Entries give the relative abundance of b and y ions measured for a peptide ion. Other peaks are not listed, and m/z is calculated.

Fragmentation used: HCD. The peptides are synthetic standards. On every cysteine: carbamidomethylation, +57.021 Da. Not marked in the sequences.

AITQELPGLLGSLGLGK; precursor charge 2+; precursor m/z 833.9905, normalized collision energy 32
147.1128;1 [y1] 185.1284;9 [b2] 204.1343;5 [y2] 286.1761;4 [b3]
317.2183;2 [y3] 374.2398;6 [y4] 414.2347;3 [b4] 487.3239;4 [y5]
506.3135;3 [y11²⁺] 543.2773;21 [b5] 562.8555;1 [y12²⁺] 574.3559;3 [y6]
631.3774;14 [y7] 656.3614;4 [b6] 744.4614;9 [y8] 753.4141;1 [b7]
810.4356;1 [b8] 857.5455;2 [y9] 914.5670;5 [y10] 923.5197;1 [b9]
1011.6197;100 [y11] 1036.6038;1 [b10] 1124.7037;15 [y12] 1253.7463;8 [y13]
1381.8049;2 [y14] 1463.8468;1 [b15] 1482.8527;2 [y15]

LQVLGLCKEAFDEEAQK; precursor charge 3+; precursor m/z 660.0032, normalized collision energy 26
147.1128;4 [y1] 242.1499;63 [b2] 275.1714;2 [y2] 341.2183;24 [b3]
346.2085;5 [y3] 433.6982;1 [y7²⁺] 454.3024;3 [b4] 469.2167;1 [y8²⁺]
475.2511;3 [y4] 511.3239;2 [b5] 521.2917;2 [b9²⁺] 556.8102;1 [b10²⁺]
597.7855;3 [y10²⁺] 604.2937;7 [y5] 624.4079;1 [b6] 677.8008;10 [y11²⁺]
687.8579;1 [b12²⁺] 719.3206;9 [y6] 734.3428;5 [y12²⁺] 762.8536;45 [y13²⁺]
784.4386;1 [b7] 819.3956;52 [y14²⁺] 866.3890;11 [y7] 868.9298;100 [y15²⁺]
932.9591;8 [y16²⁺] 937.4261;8 [y8] 1041.5762;1 [b9] 1066.4688;6 [y9]
1112.6133;2 [b10] 1194.5637;3 [y10] 1354.5944;2 [y11] 1524.6998;1 [y13]

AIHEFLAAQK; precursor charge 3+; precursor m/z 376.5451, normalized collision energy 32
147.1128;29 [y1] 173.6079;1 [y3²⁺] 185.1284;5 [b2] 209.1264;4 [y4²⁺]
275.1714;21 [y2] 299.6528;1 [b5²⁺] 322.1874;45 [b3] 346.2085;56 [y3]
417.2456;100 [y4] 451.2299;84 [b4] 472.2534;6 [y8²⁺] 530.3297;7 [y5]
598.2984;52 [b5] 677.3981;3 [y6] 711.3824;7 [b6] 782.4196;1 [b7]
806.4407;3 [y7]

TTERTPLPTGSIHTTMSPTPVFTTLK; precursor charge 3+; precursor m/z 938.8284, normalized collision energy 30
147.1128;21 [y1] 203.1026;4 [b2] 260.1969;18 [y2] 361.2445;25 [y3]
462.2922;24 [y4] 488.2463;13 [b4] 571.2960;15 [b11²⁺] 609.3607;28 [y5]
696.3675;77 [b13²⁺] 746.8914;58 [b14²⁺] 780.9081;26 [y14²⁺] 797.4152;31 [b15²⁺]
799.4308;68 [b7] 805.4818;48 [y7] 862.9354;25 [b16²⁺] 906.4515;57 [b17²⁺]
1003.5823;69 [y9] 1005.5016;53 [b19²⁺] 1008.5272;10 [y19²⁺] 1090.6143;59 [y10]
1103.5623;32 [b21²⁺] 1141.5848;30 [b11] 1221.6548;33 [y11] 1254.6688;100 [b12]
1322.7024;52 [y12] 1391.7278;6 [b13] 1423.7501;46 [y13] 1560.8091;11 [y14]

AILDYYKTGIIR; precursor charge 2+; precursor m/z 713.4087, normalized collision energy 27
175.1190;12 [y1] 185.1284;46 [b2] 288.2030;4 [y2] 298.2125;8 [b3]
344.2292;1 [y6²⁺] 401.2871;2 [y3] 413.2395;19 [b4] 425.7609;2 [y7²⁺]
458.3085;13 [y4] 507.2926;19 [y8²⁺] 559.3562;30 [y5] 564.8060;29 [y9²⁺]
576.3028;8 [b5] 621.3481;100 [y10²⁺] 677.8901;13 [y11²⁺] 687.4512;34 [y6]
739.3661;5 [b6] 850.5145;37 [y7] 867.4611;2 [b7] 968.5088;3 [b8]
1013.5778;21 [y8] 1025.5303;1 [b9] 1128.6047;31 [y9] 1138.6143;1 [b10]
1241.6888;23 [y10] 1251.6984;2 [b11]

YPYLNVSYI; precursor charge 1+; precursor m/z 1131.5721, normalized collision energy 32
261.1234;100 [b2] 295.1652;4 [y2] 424.1867;44 [b3] 537.2708;28 [b4]
651.3137;32 [b5] 750.3821;22 [b6] 837.4141;7 [b7]

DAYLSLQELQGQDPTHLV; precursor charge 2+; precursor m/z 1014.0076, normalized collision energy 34
187.0713;13 [b2] 231.1703;2 [y2] 350.1347;100 [b3] 368.2292;25 [y3]
463.2187;21 [b4] 469.2769;5 [y4] 550.2507;19 [b5] 554.2933;2 [y10²⁺]
566.3297;64 [y5] 663.3348;7 [b6] 681.3566;20 [y6] 791.3934;4 [b7]
809.4152;4 [y7] 866.4366;38 [y8] 920.4360;9 [b8] 994.4952;9 [y9]
1033.5200;2 [b9] 1107.5793;16 [y10] 1218.6001;4 [b11] 1236.6219;15 [y11]
1364.6804;6 [y12] 1477.7645;3 [y13] 1564.7965;3 [y14]

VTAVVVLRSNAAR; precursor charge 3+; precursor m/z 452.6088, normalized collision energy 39
175.1190;64 [y1] 201.1234;21 [b2] 246.1561;3 [y2] 272.1605;22 [b3]
317.1932;3 [y3] 337.6883;3 [y6²⁺] 371.2289;8 [b4] 394.2303;9 [y7²⁺]
431.2361;4 [y4] 443.7645;27 [y8²⁺] 470.2973;2 [b5] 493.2987;56 [y9²⁺]
518.2681;21 [y5] 542.8329;44 [y10²⁺] 578.3515;100 [y11²⁺] 628.8753;68 [y12²⁺]
674.3693;1 [y6] 787.4533;1 [y7] 886.5217;1 [y8] 985.5901;1 [y9]

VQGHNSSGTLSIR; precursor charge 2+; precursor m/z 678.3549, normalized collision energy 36
175.1190;24 [y1] 228.1343;16 [b2] 285.1557;5 [b3] 288.2030;4 [y2]
375.2350;12 [y3] 422.2146;9 [b4] 488.3191;4 [y4] 491.2411;5 [b10²⁺]
536.2807;33 [y10²⁺] 564.7914;23 [y11²⁺] 589.3668;6 [y5] 623.2896;2 [b6]
628.8207;4 [y12²⁺] 646.3882;17 [y6] 710.3217;2 [b7] 733.4203;30 [y7]
820.4523;63 [y8] 934.4952;100 [y9] 1071.5542;13 [y10] 1128.5756;52 [y11]

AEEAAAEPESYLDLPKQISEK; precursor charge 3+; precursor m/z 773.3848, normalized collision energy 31
147.1128;7 [y1] 201.0870;24 [b2] 276.1554;3 [y2] 330.1296;20 [b3]
363.1874;9 [y3] 401.1667;6 [b4] 472.2038;7 [b5] 476.2715;4 [y4]
543.2409;3 [b6] 604.3301;4 [y5] 667.3718;2 [y11²⁺] 672.2835;3 [b7]
710.8878;13 [y12²⁺] 775.4091;6 [y13²⁺] 823.9354;100 [y14²⁺] 829.4778;29 [y7]
888.4567;3 [y15²⁺] 923.9753;4 [y16²⁺] 942.5618;11 [y8] 995.0124;4 [y18²⁺]
1057.5887;17 [y9] 1170.6729;11 [y10] 1333.7362;5 [y11] 1420.7682;6 [y12]
1646.8635;4 [y14]

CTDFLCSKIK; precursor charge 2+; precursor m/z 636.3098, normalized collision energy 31
147.1128;43 [y1] 260.1969;20 [y2] 262.0856;51 [b2] 377.1125;62 [b3]
388.2918;11 [y3] 448.2571;13 [y7²⁺] 475.3239;23 [y4] 524.1810;20 [b4]
556.2944;14 [y9²⁺] 635.3545;71 [y5] 748.4386;66 [y6] 895.5070;56 [y7]
1010.5339;100 [y8] 1012.4227;5 [b8] 1111.5817;25 [y9] 1125.5067;17 [b9]